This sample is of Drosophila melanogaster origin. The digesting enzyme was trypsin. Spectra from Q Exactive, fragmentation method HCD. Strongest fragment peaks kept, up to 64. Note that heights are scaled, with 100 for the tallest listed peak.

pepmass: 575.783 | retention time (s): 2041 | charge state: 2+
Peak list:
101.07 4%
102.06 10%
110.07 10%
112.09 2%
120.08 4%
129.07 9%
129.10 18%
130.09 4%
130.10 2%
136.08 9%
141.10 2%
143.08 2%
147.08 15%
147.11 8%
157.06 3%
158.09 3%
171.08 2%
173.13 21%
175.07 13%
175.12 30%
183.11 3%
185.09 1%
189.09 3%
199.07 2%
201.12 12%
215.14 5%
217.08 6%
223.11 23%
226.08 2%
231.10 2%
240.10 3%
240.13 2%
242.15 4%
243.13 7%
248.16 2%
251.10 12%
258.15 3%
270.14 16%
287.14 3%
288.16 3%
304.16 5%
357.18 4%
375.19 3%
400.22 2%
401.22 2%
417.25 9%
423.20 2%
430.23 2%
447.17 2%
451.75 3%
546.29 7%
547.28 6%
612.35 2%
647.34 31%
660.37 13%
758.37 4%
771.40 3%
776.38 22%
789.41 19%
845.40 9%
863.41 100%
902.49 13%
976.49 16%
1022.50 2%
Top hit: SSISETELER
Assignment confidence: 0.99
Other contenders: none found
Share of listed intensity explained: 66%
Cleavages seen: 8 of 9
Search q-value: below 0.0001
Neutral mass: 1149.551 Da
Peak labels: [(102.06, "imm E"), (112.09, "imm R-17"), (147.08, "a2"), (157.06, "b2-18"), (158.09, "y1-17"), (173.13, "internal SI-28"), (175.07, "b2"), (175.12, "y1"), (183.11, "internal SI-18"), (189.09, "internal SE-28"), (199.07, "internal SE-18"), (201.12, "internal SI"), (215.14, "internal EL-28"), (217.08, "internal SE"), (231.10, "internal ET"), (243.13, "internal EL"), (270.14, "b3-18"), (287.14, "y2-17"), (288.16, "b3"), (304.16, "y2"), (357.18, "b4-18"), (375.19, "b4"), (400.22, "y3-17"), (417.25, "y3"), (423.20, "y7-18(2+)"), (447.17, "internal SETE"), (546.29, "y4"), (647.34, "y5"), (758.37, "y6-18"), (776.38, "y6"), (845.40, "y7-18"), (863.41, "y7"), (976.49, "y8")]